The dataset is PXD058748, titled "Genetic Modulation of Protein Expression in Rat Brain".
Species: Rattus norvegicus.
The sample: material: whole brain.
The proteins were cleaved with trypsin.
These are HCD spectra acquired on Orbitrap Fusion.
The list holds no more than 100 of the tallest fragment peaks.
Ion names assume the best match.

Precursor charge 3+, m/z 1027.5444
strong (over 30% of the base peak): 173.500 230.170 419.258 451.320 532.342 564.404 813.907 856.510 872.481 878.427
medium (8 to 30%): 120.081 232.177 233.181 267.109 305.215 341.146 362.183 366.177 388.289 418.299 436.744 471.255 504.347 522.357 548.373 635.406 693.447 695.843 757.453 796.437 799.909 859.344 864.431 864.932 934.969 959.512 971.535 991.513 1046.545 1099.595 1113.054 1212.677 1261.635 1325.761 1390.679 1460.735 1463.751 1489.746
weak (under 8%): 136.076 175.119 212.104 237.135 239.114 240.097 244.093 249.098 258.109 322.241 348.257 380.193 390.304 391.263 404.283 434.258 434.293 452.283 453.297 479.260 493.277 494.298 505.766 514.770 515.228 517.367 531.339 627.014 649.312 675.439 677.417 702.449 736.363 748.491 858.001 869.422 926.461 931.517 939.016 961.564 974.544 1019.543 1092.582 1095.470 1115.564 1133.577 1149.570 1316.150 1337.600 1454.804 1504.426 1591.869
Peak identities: 136.076 imm Y, 237.135 internal VH, 239.114 internal HE-CO, 240.097 internal QE-H2O, 244.093 internal QD, 249.098 internal HE-H2O, 258.109 internal QE, 267.109 internal HE, 305.215 tag ion, 341.146 internal PQD, 362.183 internal HEL-H2O, 366.177 internal EVH, 380.193 internal HEL, 391.263 a_1, 419.258 b_1, 434.293 y_1-NH3, 451.320 y_1, 479.260 internal VHEL, 493.277 internal HELL, 504.347 a_2, 532.342 b_2, 564.404 y_2, 675.439 y_3-H2O, 693.447 y_3, 757.453 b_4, 796.437 y_10(2+), 813.907 b_12(2+), 856.510 y_4, 869.422 b_13-H2O(2+), 872.481 b_5, 878.427 b_13(2+), 926.461 b_14-NH3(2+), 931.517 a_6, 934.969 b_14(2+), 959.512 b_6, 971.535 y_5, 991.513 b_15(2+), 1046.545 b_7, 1099.595 y_6, 1113.054 b_17(2+), 1115.564 b_8-H2O, 1133.577 b_8, 1212.677 y_7, 1261.635 b_9, 1325.761 y_8, 1390.679 b_10, 1454.804 y_9, 1489.746 b_11, 1591.869 y_10
Proposed peptide: [TMTpro]-NLPQDSSSQEVHELLQDYELK[TMTpro] (confidence 0.99)
Calculated monoisotopic mass: 3079.5959 Da | Matched intensity: 64% | Bond coverage: 19 of 20 | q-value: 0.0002 | Species: Rattus norvegicus | Observed mass: 3079.611 Da | Residues whose order the peaks leave open: P3-Q4